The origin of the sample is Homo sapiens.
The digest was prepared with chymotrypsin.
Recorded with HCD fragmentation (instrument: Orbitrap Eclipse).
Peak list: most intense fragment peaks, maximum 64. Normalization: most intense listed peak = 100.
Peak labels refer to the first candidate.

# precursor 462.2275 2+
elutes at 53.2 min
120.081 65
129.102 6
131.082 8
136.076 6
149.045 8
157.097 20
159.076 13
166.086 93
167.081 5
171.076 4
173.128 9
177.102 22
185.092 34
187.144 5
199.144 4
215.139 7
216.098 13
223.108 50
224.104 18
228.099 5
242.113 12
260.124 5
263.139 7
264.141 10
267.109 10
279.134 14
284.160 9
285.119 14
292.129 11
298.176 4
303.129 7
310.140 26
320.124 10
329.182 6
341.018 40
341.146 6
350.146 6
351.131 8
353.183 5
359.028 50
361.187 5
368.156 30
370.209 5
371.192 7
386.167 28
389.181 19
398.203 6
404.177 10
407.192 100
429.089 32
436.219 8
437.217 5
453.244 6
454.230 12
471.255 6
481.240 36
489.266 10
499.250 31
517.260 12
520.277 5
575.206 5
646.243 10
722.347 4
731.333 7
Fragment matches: {"166.086": "y1 +F", "223.108": "y2 +G", "310.140": "y3 +S", "407.192": "y4 +P", "520.277": "y5 +L", "159.076": "b2 +TG", "216.098": "b3 +G", "303.129": "b4 +S", "404.177": "b5 +T", "517.260": "b6 +L", "292.129": "y3-H2O", "389.181": "y4-H2O", "285.119": "b4-H2O", "386.167": "b5-H2O", "499.250": "b6-H2O", "131.082": "a2", "489.266": "a6", "157.097": "int PS-CO", "167.081": "int PS-H2O", "185.092": "int PS", "187.144": "int TL-CO", "215.139": "int TL", "224.104": "int PSG-H2O", "242.113": "int PSG", "298.176": "int LPS", "120.081": "Imm-F"}
Assignment: TGGSTLPSGF
P(correct): 0.99
Next best: none close
Modifications: none
Monoisotopic mass: 922.4396 Da
Mass error: +0.9 ppm
Bond coverage: 8 of 9
Precursor neutral mass: 922.440 Da
Cleavage: one end was not made by the enzyme
Stretches of unproven order: T1-G2